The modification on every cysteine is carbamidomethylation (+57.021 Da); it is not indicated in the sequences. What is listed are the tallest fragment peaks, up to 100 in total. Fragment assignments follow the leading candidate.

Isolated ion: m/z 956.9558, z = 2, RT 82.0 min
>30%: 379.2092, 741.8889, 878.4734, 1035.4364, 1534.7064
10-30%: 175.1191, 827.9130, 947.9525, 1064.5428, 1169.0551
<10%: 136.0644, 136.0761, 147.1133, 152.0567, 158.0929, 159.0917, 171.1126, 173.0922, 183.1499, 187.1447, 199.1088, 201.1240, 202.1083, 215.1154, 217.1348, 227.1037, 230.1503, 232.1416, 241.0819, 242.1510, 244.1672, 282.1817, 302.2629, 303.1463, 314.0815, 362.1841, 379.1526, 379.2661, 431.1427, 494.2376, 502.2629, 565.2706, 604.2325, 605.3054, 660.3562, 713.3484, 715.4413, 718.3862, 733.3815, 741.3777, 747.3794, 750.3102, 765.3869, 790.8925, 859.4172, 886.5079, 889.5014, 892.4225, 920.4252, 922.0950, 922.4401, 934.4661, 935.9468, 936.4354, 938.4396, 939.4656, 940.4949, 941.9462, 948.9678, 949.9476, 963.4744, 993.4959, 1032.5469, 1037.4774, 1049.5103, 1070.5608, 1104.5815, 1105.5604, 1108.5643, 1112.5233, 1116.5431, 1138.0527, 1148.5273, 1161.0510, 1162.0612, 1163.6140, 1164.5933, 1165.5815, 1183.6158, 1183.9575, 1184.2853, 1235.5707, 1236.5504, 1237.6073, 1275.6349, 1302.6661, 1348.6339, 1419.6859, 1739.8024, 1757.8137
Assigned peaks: y1 +R (175.1191), y2 +G (232.1416), y3 +F (379.2092), y4 +D (494.2376), y5 +A (565.2706), y7 +SL (765.3869), y8 +I (878.4734), y9 +D (993.4959), y10 +A (1064.5428), y11 +V (1163.6140), y12^2+ +R (660.3562), y13^2+ +Y (741.8889), y15^2+ +GD (827.9130), y16^2+ +E (892.4225), b4 (431.1427), b6 +YR (750.3102), b8 +VA (920.4252), b9 +D (1035.4364), b10 +I (1148.5273), b11 +S (1235.5707), b12 +L (1348.6339), b13 +A (1419.6859), b14 +D (1534.7064), y1-NH3 (158.0929), y2-NH3 (215.1154), y3-NH3 (362.1841), y7-H2O (747.3794), y12-NH3 (1302.6661), y13-NH3^2+ (733.3815), y14-NH3^2+ (790.8925), b2-H2O (241.0819), parent-H2O^2+ (947.9525), internal VA (171.1126), internal IS (201.1240), imm. Y (136.0761)
Rank 1: [Acetyl]-SEGDYRVADISLADFGR, very high
Modified residues: acetylation on the N-terminus | Formula: C82H125N23O30 | Bonds covered: 15 of 16 | From protein: Adenosylhomocysteinase (SAH1, D7G8Q4) | Order taken from the database: G3-D4

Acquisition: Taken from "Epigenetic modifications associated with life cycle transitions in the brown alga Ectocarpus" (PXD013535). Organism(s): Ectocarpus siliculosus. The sample: strain: Ec32; material: histones from isolated nuclei; extract: acid-extracted histones, SDS-PAGE gel band, protease digest. The peptides result from digestion with trypsin. Measured on Q Exactive HF-X (HCD).